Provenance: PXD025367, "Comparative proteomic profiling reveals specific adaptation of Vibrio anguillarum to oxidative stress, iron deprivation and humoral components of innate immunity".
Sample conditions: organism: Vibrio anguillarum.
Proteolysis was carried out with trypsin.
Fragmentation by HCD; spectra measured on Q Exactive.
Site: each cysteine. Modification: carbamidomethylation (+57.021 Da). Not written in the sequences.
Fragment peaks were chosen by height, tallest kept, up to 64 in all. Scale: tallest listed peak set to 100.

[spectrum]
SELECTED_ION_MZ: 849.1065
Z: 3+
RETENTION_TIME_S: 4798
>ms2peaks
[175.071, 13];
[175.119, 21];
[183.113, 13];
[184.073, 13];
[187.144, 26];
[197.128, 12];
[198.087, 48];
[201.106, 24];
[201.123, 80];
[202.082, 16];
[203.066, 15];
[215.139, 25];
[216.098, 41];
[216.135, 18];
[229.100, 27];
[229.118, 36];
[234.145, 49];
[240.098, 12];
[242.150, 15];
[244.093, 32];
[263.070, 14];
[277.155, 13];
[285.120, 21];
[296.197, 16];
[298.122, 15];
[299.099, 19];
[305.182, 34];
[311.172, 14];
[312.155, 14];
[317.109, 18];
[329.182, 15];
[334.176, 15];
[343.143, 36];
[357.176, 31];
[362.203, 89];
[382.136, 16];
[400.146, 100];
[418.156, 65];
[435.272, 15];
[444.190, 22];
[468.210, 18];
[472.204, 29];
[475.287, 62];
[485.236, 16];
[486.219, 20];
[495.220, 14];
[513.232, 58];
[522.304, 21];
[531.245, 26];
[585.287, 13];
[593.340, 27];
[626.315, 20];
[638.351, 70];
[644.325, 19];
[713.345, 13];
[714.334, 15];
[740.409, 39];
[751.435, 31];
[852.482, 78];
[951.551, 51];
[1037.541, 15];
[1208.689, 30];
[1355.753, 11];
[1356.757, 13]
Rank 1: DSNTLLSPM[Oxidation]NTFGSLVTLYLGASK [probable, 90%]
PTMs: oxidation on M9 | Formula: C112H181N27O38S | Precursor mass error: +7.7 ppm | Intensity explained: 69% | Bonds covered: 15 of 23 | Order taken from the database: D1-S2, S7-T11, G13-L15, S23-K24
Peaks accounted for: 400.146 [b4-H2O], 362.203 [y4], 201.123 [int. LS], 852.482 [y8], 638.351 [y6], 418.156 [b4], 475.287 [y5], 513.232 [b5-H2O], 951.551 [y9], 234.145 [y2], 198.087 [int. NT-H2O], 216.098 [int. NT], 305.182 [y3], 751.435 [y7], 1208.689 [y12], 187.144 [int. TL-CO], 531.245 [b5], 215.139 [int. TL], 626.315 [b6-H2O], 644.325 [b6], 299.099 [b3-H2O], 216.135 [y2-H2O], 317.109 [b3], 202.082 [int. SN], 203.066 [b2], 329.182 [int. NTL], 242.150 [int. LGA], 334.176 [int. YLG], 714.334 [b7-NH3], 311.172 [int. NTL-H2O], 713.345 [b7-H2O], 277.155 [int. LY], 1356.757 [y13+i], 175.071 [a2], 184.073 [int. SN-H2O], 183.113 [int. LS-H2O], 197.128 [int. TL-H2O], 1355.753 [y13]